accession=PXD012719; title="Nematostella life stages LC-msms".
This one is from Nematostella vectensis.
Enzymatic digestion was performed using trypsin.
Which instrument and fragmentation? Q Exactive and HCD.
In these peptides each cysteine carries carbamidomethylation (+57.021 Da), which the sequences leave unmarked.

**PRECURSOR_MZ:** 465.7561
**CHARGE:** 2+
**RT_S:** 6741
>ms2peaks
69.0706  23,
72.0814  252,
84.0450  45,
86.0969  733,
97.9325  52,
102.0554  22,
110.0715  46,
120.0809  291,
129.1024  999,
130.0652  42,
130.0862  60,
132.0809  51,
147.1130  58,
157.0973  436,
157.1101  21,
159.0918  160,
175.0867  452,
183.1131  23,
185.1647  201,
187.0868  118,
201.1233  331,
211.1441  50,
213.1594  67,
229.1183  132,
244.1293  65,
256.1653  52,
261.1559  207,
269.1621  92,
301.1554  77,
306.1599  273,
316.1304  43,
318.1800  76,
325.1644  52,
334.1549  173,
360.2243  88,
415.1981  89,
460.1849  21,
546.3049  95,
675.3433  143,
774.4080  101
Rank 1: [Carbamyl]-IVEWVNK, probability 90%
Theoretical neutral mass: 929.4971 Da
Intensity explained: 65%
Taxon: Nematostella vectensis
Order not shown by the fragments: none
Fragment assignments: Imm-V 72.08, Imm-E-H2O 84.05, Imm-L/I 86.10, Imm-E 102.06, a1 129.10, y1-NH3 130.09, y1 147.11, b1 157.10, Imm-W 159.09, internal-VE-CO 201.12, internal-VE 229.12, y2-NH3 244.13, b2 256.17, y2 261.16, internal-EW 316.13, y3 360.22, internal-VEW 415.20, y4 546.30, y5 675.34, y6 774.41